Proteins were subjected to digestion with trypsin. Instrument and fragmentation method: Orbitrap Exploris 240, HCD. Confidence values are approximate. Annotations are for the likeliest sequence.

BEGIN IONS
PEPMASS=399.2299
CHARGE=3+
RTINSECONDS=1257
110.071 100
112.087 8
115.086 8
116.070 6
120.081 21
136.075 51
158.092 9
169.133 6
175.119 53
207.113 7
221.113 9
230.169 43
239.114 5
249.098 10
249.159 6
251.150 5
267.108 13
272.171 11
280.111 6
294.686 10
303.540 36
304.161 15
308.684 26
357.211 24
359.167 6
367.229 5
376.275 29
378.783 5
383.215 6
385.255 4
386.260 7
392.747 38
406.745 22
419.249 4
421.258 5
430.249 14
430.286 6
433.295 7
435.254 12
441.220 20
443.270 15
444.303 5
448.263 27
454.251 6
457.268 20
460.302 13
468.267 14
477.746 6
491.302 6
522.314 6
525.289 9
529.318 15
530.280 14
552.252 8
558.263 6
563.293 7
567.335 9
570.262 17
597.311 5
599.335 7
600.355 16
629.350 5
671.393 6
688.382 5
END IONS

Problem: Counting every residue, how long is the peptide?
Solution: Length: 10 residues.

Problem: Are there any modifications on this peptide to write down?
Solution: Yes, this peptide carries a TMT 6/10/11-plex tag on the N-terminus.

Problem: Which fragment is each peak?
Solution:
* 110.07 = imm. H
* 112.09 = imm. R-NH3
* 158.09 = y1-NH3
* 175.12 = y1
* 230.17 = cleaved tag
* 383.22 = y3
* 430.25 = b2
* 454.25 = y4
* 525.29 = y5
* 529.32 = b3
* 600.36 = b4
* 671.39 = b5

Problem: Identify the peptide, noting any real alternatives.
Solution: [TMT6plex]-AEVAAAAAHR (99%)

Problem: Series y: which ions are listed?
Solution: y1, y3, y4 and y5.

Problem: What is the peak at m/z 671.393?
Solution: m/z 671.393 = b5; the first 5 residues (AEVAA), charge 1+.